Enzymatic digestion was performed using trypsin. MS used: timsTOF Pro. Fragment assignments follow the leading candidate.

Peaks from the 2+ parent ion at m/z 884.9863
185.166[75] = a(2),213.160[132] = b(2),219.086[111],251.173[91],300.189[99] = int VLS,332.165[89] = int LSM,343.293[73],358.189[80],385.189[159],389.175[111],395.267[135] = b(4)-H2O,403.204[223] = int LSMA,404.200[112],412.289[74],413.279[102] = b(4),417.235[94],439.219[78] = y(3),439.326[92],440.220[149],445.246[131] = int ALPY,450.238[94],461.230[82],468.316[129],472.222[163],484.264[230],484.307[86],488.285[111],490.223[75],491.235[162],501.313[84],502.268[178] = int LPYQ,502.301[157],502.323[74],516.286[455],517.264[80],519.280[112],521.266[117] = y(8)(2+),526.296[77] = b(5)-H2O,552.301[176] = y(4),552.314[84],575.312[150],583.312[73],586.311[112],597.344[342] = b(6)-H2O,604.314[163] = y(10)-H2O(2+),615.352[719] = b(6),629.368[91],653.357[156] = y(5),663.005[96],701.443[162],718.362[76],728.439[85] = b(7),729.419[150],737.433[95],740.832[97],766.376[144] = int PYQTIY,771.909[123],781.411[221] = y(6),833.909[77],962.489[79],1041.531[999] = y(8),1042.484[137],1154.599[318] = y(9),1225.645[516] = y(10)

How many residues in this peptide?
It has 15 residues.

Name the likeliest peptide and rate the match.
LVLSMALPYQTIYEK
How sure: 99%